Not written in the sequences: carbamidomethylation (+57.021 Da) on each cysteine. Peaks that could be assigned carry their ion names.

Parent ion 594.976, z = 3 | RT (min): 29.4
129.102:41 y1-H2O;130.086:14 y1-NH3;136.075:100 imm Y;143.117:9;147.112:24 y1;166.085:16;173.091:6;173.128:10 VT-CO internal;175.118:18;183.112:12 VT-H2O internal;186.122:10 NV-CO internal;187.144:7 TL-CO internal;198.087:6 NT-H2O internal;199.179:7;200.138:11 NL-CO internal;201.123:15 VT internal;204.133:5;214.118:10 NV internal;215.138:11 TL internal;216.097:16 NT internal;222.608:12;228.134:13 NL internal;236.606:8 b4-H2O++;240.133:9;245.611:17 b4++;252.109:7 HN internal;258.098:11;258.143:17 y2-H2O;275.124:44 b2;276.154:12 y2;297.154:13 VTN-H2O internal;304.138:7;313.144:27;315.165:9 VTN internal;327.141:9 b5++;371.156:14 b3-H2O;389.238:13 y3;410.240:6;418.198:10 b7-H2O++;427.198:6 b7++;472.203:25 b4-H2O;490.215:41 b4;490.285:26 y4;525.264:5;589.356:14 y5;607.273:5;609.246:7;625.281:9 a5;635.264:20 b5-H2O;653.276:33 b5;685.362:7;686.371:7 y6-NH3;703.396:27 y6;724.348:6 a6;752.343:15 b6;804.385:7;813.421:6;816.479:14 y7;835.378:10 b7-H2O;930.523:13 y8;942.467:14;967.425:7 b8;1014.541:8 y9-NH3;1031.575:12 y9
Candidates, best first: {"HHNTYVTNLNVTLEK": 0.99}
Modified residues: none; Calculated mass: 1781.9060 Da; Bond coverage: 12 of 14; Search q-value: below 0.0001; Neutral mass: 1781.906 Da

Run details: The biological source of the sample is Phaeodactylum tricornutum. Sample conditions: material: cells. Digestion: trypsin. Acquired on Q Exactive Plus.